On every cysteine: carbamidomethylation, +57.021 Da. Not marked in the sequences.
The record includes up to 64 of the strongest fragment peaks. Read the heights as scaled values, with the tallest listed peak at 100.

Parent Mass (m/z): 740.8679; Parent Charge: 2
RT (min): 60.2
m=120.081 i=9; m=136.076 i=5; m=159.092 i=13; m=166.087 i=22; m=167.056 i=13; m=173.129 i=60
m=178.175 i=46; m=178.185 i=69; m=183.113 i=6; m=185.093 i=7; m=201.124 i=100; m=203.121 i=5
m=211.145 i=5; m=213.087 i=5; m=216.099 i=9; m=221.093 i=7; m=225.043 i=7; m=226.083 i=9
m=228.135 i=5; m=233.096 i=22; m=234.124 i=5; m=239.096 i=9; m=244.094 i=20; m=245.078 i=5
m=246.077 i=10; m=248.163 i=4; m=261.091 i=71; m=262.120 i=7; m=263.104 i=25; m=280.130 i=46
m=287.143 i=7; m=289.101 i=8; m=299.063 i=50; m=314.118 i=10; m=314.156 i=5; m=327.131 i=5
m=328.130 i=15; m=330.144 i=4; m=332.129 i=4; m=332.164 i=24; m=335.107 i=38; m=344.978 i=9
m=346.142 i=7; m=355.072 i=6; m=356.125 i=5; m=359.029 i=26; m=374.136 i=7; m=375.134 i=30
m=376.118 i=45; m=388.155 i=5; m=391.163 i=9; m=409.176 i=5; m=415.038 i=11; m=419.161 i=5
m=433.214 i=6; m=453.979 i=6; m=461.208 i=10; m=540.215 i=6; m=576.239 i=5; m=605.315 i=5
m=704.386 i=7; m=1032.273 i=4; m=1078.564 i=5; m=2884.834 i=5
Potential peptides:
1) EMAASSTVVEDITK (90%)
Modified residues: none
Species: Mus musculus
Neutral mass: 1479.721 Da
Residues whose order the peaks leave open: E1-M2, S5-V8, E10-I12, T13-K14
Peak labels:
y2+: 248.163
y5+: 605.315
y6+: 704.386
y10+: 1078.564
b2+: 261.091
b3+: 332.129
b3-H2O+: 314.118
a2+: 233.096

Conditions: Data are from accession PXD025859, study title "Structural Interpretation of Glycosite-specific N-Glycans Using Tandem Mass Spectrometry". Sample details: organism: Mus musculus; material: brain; treatment: fucosidase. Enzymatic digestion was performed using trypsin. Which instrument and fragmentation? Orbitrap Fusion Lumos and HCD.